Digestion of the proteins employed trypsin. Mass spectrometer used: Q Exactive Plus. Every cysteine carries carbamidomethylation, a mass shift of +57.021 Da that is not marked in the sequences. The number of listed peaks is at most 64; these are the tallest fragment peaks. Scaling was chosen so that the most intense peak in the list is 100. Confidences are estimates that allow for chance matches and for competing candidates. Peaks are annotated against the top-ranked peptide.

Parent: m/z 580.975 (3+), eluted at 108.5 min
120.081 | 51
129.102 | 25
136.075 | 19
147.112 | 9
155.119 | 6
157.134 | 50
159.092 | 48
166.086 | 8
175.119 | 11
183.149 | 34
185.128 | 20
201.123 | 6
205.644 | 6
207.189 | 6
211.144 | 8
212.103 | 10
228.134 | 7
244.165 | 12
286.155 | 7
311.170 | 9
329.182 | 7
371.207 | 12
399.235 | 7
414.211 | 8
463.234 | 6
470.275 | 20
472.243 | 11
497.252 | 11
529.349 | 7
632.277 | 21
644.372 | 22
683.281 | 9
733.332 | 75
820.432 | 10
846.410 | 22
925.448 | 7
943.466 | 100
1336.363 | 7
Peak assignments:
- y8, 943.47
- y6, 733.33
- a2, 157.13
- imm W, 159.09
- int(PL-CO), 183.15
- y1-H2O, 129.10
- y7, 846.41
- y5, 632.28
- b2, 185.13
- b4, 470.28
- b3, 371.21
- y2, 244.17
- int(NP), 212.10
- y1, 147.11
- int(VQT-H2O), 311.17
- int(WVQ), 414.21
- int(PL), 211.14
- y8-H2O, 925.45
- int(VQ), 228.13
- int(VQT), 329.18
- int(IWV), 399.24
- int(WV), 286.16
- y8-H2O 2+, 463.23
- int(TV), 201.12
Assignment: AIWVQTVPLTCNNPK
Probability: 99%
Matched intensity: 74%
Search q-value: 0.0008
Measured neutral mass: 1739.903 Da
Peptide ends: one end was not made by the enzyme
Residues the ladder does not order: A1-I2, Q5-V7, C11-N13